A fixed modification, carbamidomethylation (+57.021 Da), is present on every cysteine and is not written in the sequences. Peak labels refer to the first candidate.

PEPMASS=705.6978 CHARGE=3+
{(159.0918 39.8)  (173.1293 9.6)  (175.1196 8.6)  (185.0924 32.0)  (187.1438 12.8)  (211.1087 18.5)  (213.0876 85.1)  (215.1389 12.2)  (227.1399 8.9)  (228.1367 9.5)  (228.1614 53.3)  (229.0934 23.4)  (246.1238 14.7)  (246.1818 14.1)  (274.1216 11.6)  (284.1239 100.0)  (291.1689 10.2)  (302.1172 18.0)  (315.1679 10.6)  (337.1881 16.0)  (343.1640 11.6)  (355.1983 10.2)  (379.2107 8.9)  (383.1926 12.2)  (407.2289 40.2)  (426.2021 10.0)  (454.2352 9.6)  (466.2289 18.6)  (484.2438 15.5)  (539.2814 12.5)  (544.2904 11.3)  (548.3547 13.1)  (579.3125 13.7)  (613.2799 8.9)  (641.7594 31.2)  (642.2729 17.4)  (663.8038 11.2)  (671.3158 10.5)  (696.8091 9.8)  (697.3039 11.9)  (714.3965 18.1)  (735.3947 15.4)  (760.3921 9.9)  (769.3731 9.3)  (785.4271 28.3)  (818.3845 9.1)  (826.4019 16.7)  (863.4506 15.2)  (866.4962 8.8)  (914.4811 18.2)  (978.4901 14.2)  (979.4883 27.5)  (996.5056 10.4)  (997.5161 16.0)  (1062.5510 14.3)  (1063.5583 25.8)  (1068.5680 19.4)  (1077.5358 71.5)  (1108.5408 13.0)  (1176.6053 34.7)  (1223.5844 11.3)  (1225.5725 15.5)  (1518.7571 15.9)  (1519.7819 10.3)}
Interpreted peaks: 284.1239 [b3] | 213.0876 [b2] | 1077.5358 [y9] | 407.2289 [y3] | 1176.6053 [y10] | 185.0924 [a2] | 785.4271 [y7] | 466.2289 [b5-H2O] | 914.4811 [y8] | 714.3965 [y6] | 826.4019 [b9] | 1518.7571 [y14] | 484.2438 [b5] | 579.3125 [b6-H2O] | 187.1438 [internal TL-CO] | 383.1926 [b4] | 215.1389 [internal TL] | 343.1640 [internal LDGG] | 544.2904 [y4] | 355.1983 [a4] | 228.1367 [internal GGL] | 769.3731 [b8] | 379.2107 [internal AGLH]
Candidate peptides:
1. (+26)-ADAVTLDGGLVYEAGLHPYK | fairly high, 90%
PTMs: an acetaldehyde adduct on the N-terminus | Monoisotopic mass: 2114.0684 Da | Matched intensity: 49% | Bond coverage: 14 of 19 | Order taken from the database: A1-D2, D7-G8, G15-L16, P18-K20

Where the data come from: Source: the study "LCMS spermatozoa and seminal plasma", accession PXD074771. The sample was taken from Equus caballus. Sample conditions: material: spermatozoa (semen pellet). The proteins had been digested by trypsin. Fragmentation: HCD; instrument: Q Exactive HF.